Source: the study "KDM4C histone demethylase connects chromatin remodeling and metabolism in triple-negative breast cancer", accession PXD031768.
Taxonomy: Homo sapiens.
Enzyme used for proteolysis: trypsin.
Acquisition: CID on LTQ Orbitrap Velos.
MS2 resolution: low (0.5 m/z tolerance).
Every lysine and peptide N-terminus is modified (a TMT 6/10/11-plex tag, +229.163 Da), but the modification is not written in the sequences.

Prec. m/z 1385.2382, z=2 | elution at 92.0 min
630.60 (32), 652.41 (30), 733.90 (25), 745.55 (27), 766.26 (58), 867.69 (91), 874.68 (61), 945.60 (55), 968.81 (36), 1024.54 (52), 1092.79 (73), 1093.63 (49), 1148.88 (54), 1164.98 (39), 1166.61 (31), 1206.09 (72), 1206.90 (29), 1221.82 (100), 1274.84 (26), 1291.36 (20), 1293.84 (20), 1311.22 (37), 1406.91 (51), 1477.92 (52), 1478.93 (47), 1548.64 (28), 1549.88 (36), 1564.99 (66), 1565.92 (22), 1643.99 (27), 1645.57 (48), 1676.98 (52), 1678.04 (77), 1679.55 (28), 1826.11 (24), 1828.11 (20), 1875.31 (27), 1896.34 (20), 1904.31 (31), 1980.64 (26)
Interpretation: LTADDEAFLSANAGAILSQFEK
ID confidence: confident
Alternatives: none
Chemical formula: C118[13C]8H199N27[15N]2O40
Precursor mass error: -0.7 ppm
Bonds covered: 13 of 21
From protein: Protein LZIC (LZIC, Q8WZA0)
Protein positions: 145-166
Species: Homo sapiens
Residues the ladder does not order: L1-D4, N12-A13, S18-Q19, F20-K22
Interpreted peaks: 652.41 = y3 +FEK | 867.69 = y5 +SQ | 1164.98 = y8 +AIL | 1221.82 = y9 +G | 1406.91 = y11 +NA | 1477.92 = y12 +A | 1564.99 = y13 +S | 1678.04 = y14 +L | 1896.34 = y16 +AF | 630.60 = b4 | 745.55 = b5 +D | 874.68 = b6 +E | 945.60 = b7 +A | 1092.79 = b8 +F | 1548.64 = b13 | 1676.98 = b15 +GA | 1274.84 = b10-18 or y10-18 | 1093.63 = b8 13C | 1478.93 = y12 13C | 1565.92 = y13 13C